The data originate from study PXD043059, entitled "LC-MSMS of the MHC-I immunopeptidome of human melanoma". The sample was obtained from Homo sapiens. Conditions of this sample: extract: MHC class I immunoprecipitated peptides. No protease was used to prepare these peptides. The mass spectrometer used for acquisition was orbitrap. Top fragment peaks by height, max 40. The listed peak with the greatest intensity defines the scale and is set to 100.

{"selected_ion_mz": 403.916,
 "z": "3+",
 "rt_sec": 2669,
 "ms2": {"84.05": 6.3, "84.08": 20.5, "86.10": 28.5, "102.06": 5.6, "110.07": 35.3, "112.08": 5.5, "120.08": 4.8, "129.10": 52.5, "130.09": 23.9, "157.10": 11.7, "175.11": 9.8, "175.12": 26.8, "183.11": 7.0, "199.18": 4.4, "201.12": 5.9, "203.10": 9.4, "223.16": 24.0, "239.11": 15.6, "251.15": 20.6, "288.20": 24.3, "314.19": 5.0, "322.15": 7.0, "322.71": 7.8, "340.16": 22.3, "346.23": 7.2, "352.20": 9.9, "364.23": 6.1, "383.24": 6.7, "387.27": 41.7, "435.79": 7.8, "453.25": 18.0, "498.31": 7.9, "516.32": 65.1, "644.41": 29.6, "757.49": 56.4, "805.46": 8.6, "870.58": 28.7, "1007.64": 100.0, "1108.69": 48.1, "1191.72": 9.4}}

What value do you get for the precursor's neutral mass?
That works out to 1208.726 Da: (m/z − 1.00728) × 3.

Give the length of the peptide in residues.
Peptide length = 10 residues.

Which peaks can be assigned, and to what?
84.05 is immonium E-H2O | 84.08 is immonium K-NH3 | 86.10 is immonium L/I | 102.06 is immonium E | 110.07 is immonium H | 175.11 is a2 | 175.12 is y1 | 203.10 is b2 | 223.16 is HI-CO internal | 239.11 is TH internal | 251.15 is HI internal | 288.20 is y2 | 314.19 is y5-NH3++ | 322.15 is b3-H2O | 322.71 is y5++ | 340.16 is b3 | 352.20 is THI internal | 364.23 is HIL internal | 387.27 is y3 | 435.79 is y7++ | 453.25 is b4 | 498.31 is y4-H2O | 516.32 is y4 | 644.41 is y5 | 757.49 is y6 | 805.46 is b7-H2O | 870.58 is y7 | 1007.64 is y8 | 1108.69 is y9

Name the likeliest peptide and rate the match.
TTHILKEVLR [0.99]

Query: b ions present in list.
b2, b3 and b4.

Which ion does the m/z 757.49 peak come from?
That peak, m/z 757.49, is y6: the last 6 residues (LKEVLR), charge 1+.

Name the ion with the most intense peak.
m/z 1007.64, ion y8, the last 8 residues (HILKEVLR), charge 1+.

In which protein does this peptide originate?
Succinyl-CoA:glutarate CoA-transferase (SUGCT, Q9HAC7), residues 408 to 417.